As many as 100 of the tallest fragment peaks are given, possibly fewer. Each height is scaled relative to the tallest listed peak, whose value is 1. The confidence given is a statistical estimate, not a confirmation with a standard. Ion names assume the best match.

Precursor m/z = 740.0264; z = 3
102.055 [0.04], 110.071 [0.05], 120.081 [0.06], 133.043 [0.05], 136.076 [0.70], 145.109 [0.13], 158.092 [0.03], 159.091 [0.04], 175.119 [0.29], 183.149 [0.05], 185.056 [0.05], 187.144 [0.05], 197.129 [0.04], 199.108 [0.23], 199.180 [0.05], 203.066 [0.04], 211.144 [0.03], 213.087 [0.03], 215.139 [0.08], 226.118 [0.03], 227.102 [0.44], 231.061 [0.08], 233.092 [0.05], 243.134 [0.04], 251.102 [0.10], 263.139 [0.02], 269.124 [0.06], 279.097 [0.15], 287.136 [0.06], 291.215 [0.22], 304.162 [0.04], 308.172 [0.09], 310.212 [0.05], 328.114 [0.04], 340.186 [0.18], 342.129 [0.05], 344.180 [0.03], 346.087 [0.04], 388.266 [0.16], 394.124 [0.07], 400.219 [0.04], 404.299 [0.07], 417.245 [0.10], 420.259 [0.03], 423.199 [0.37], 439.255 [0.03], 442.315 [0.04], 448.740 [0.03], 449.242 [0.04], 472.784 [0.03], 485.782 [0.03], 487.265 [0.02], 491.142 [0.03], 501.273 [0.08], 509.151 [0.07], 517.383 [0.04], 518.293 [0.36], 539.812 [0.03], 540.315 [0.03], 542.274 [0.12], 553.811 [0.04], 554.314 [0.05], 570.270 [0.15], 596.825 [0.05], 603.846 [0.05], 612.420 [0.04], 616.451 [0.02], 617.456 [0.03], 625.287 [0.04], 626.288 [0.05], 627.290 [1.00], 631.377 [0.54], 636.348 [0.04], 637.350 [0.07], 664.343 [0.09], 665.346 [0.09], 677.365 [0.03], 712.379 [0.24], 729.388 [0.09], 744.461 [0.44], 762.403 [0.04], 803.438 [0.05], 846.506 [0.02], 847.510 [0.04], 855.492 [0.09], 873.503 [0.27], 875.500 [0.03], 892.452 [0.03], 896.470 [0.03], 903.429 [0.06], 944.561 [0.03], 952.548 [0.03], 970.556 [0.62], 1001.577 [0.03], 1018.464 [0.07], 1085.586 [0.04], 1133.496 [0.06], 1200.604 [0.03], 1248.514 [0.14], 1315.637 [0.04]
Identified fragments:
mz,ion
175.12,y1 +R
304.16,y2 +E
417.25,y3 +L
518.29,y4 +T
631.38,y5 +I
744.46,y6 +I
873.50,y7 +E
970.56,y8 +P
485.78,y8 2+
1085.59,y9 +D
1200.60,y10 +D
1315.64,y11 +D
308.17,b1 +[iTRAQ4plex]-Y
423.20,b2 +D
570.27,b3 +F
627.29,b4 +G
903.43,b6 +IY
1018.46,b7 +D
1133.50,b8 +D
1248.51,b9 +D
158.09,y1-NH3
287.14,y2-NH3
400.22,y3-NH3
855.49,y7-H2O
952.55,y8-H2O
542.27,a3
187.14,IT-CO internal
197.13,IT-H2O internal
199.11,PE-CO internal
203.07,DD-CO internal
213.09,DP internal
215.14,IT internal
227.10,PE internal
231.06,DD internal
243.13,EI internal
251.10,YD-CO internal
279.10,YD internal
328.11,DDP internal
340.19,PEI internal
342.13,DPE internal
344.18,TLE internal
346.09,DDD internal
394.12,YDD internal
509.15,YDDD internal
554.31,PEIIT internal
102.06,immonium E
120.08,immonium F
136.08,immonium Y
145.11,cleaved tag
Candidate: [iTRAQ4plex]-YDFGIYDDDPEIITLER
Certainty: 99%
Modified residues: an iTRAQ 4-plex tag on the N-terminus
Share of listed intensity explained: 74%
Cleavages seen: 15 of 16
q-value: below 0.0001
Source protein: DnaJ homolog subfamily C member 10 (Dnajc10, Q9DC23)
Protein positions: 120-136
Taxon: Mus musculus
Neutral mass: 2217.057 Da
Order taken from the database: I5-Y6

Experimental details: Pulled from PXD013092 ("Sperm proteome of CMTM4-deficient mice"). Sample from Mus musculus. Sample details: material: sperm; itraq mix: Cmtm4 knockout and wild type. The enzyme used for digestion was trypsin. MS instrument: Q Exactive.